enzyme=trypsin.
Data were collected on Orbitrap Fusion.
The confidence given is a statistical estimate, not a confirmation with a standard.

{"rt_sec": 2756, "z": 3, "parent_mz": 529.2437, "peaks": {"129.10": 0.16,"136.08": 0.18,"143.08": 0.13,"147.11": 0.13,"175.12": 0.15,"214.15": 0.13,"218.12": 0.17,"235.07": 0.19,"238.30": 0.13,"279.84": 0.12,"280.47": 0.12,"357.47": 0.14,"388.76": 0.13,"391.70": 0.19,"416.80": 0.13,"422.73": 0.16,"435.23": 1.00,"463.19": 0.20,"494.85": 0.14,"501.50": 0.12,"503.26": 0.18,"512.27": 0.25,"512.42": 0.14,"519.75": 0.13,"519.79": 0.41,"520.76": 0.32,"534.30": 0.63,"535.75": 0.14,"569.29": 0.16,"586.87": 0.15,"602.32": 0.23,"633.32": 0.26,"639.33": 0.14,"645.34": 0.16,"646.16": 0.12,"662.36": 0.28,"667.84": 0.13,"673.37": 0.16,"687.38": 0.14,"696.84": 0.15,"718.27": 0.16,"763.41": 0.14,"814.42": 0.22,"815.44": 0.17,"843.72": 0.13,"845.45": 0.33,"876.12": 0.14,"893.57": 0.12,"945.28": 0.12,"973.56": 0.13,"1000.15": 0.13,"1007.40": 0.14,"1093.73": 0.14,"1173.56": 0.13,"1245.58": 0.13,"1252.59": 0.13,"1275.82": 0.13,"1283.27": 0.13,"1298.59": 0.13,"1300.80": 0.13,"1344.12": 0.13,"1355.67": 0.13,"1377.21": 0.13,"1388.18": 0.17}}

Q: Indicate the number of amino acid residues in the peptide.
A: 14 residues long.

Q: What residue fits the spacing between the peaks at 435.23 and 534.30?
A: The two peaks differ by 99.07; this matches valine (V), residue mass 99.07.

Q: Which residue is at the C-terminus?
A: Arginine (R).

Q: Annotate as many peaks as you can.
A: 435.23 = y3; 534.30 = y4; 662.36 = y5; 463.19 = b4; 235.07 = b2; 136.08 = immonium Y; 218.12 = y3++; 645.34 = y5-NH3; 718.27 = b7-H2O; 175.12 = y1; 763.41 = y6

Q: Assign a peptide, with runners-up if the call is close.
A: {"M(ox)SEVGSESTQVPYR": 0.99}

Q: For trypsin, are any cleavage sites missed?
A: None present.

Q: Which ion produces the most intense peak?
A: m/z 435.23 is y3: the last 3 residues (PYR), charge 1+.

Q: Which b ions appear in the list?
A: b2 and b4.

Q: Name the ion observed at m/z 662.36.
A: m/z 662.36 is y5: the last 5 residues (QVPYR), charge 1+.